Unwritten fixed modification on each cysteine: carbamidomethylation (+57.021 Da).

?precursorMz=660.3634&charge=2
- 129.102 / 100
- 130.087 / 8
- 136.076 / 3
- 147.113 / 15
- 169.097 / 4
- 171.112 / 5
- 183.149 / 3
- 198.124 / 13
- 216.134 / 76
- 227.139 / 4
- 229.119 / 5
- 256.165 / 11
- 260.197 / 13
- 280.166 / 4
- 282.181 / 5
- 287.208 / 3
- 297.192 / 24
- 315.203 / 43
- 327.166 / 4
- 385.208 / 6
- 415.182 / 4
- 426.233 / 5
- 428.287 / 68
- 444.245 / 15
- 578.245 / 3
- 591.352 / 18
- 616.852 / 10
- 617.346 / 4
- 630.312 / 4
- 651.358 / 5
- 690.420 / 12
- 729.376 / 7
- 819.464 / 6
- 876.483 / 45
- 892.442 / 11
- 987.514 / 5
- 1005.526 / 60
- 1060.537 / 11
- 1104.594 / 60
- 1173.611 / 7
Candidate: SKVEGEVYPALK
Match confidence: near certain, 99%
Formula: C60H98N14O19 | Calculated mass: 1318.7133 Da | Intensity explained: 94% | Bonds covered: 10 of 11 | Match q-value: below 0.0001 | Order taken from the database: P9-A10
Matched peaks: 147.113 = y1, 260.197 = y2, 428.287 = y4, 591.352 = y5, 690.420 = y6, 819.464 = y7, 876.483 = y8, 1005.526 = y9, 1104.594 = y10, 616.852 = y11^2, 216.134 = b2, 315.203 = b3, 444.245 = b4, 630.312 = b6, 729.376 = b7, 892.442 = b8, 1060.537 = b10, 1173.611 = b11, 129.102 = y1-18, 130.087 = y1-17, 987.514 = y9-18, 198.124 = b2-18, 297.192 = b3-18, 426.233 = b4-18, 287.208 = a3, 651.358 = precursor-18^2, 169.097 = internal-PA, 229.119 = internal-VE, 282.181 = internal-PAL, 415.182 = internal-VEGE, 136.076 = Y immonium

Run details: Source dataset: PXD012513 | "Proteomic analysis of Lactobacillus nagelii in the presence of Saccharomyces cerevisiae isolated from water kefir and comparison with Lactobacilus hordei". Sample details: organism: Liquorilactobacillus hordei; strain: TMW 1.1822; material: whole culture cells; treatment: none (single culture); time: 10 hour; medium: water kefir medium. The protease here was trypsin. Fragment spectra were generated by HCD and measured on Q Exactive HF.